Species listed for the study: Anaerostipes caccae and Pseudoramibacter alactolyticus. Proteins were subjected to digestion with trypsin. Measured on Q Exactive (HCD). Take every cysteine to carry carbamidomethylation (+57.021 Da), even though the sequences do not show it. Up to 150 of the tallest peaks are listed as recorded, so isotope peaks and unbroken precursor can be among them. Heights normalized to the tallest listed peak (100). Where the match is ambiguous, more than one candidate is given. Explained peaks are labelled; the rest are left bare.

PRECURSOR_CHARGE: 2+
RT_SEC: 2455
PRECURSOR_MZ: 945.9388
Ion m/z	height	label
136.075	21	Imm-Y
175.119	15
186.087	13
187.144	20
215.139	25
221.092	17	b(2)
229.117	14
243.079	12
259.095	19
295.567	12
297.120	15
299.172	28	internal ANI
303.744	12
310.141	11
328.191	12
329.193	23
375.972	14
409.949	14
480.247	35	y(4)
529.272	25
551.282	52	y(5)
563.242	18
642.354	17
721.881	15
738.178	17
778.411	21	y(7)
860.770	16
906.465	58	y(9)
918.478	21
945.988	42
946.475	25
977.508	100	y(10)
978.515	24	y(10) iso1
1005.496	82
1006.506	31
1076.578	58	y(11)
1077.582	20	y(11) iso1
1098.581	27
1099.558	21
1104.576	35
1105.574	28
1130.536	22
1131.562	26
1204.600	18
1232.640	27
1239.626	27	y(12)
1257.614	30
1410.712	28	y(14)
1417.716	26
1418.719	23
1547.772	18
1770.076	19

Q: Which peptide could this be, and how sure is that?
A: YGMEGNYVAGANIAGFEK (0.99)
Looks chimeric with: TLEEGQQVSFEIAEGPR/2 at m/z 945.46, with y(1) 175.119, b(2) 215.139, y(3) 329.193, y(5) 529.272, y(6) 642.354, y(9) 1005.496, y(10) 1104.576, y(13) 1417.716